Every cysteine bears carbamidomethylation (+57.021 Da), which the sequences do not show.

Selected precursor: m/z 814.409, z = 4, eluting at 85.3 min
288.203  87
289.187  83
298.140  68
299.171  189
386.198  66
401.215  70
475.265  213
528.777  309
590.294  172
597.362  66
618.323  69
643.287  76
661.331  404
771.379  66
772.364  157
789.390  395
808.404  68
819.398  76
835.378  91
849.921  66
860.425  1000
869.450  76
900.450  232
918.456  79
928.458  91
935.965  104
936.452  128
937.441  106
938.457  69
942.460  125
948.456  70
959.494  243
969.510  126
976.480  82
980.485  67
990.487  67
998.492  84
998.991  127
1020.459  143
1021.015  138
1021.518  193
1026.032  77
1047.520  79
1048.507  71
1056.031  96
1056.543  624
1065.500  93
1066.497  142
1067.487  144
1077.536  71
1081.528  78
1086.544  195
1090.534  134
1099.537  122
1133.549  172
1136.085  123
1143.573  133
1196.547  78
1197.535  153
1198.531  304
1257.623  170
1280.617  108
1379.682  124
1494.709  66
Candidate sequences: {"GQLSDDEKFLFVDKNFINSPVAQADWAAK isolated at M+1": 0.90}
Chemical formula: C148H221N37O46
Monoisotopic mass: 3252.6091 Da
Backbone bonds with an ion: 19 of 28
From protein: Myosin-11 (MYH11, P35749)
Protein positions: 5-33
Organism: Homo sapiens
Neutral mass: 3253.607 Da (M+1 peak)
Order not shown by the fragments: G1-L3, D6-F9, K14-F16, A27-K29
Labelled peaks: y8 (860.43), y10 (1056.54), y6 (661.33), y7 (789.39), y10^2+ (528.78), y9 (959.49), y4 (475.27), b3 (299.17), y5 (590.29), b10 (1133.55), y12 (1257.62), y7-17 (772.36), b9 (1020.46), b19-18^2+ (1090.53), y11 (1143.57), b17^2+ (998.99), b16^2+ (942.46), b12 (1379.68), b19^2+ (1099.54), b11 (1280.62), b18^2+ (1056.03), y3 (289.19), y24^3+ (918.46), b18-17^2+ (1047.52), b17-17^2+ (990.49), y7-18 (771.38), b13 (1494.71), b4 (386.20)

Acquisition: The sample was sourced from Homo sapiens. The sample: material: lung tissue; clinical group: lung adenocarcinoma tumor; method: nanoLC-MS/MS, Q Exactive Plus, data-dependent, label-free. Enzyme used for proteolysis: trypsin. Tandem mass spectra were obtained by HCD.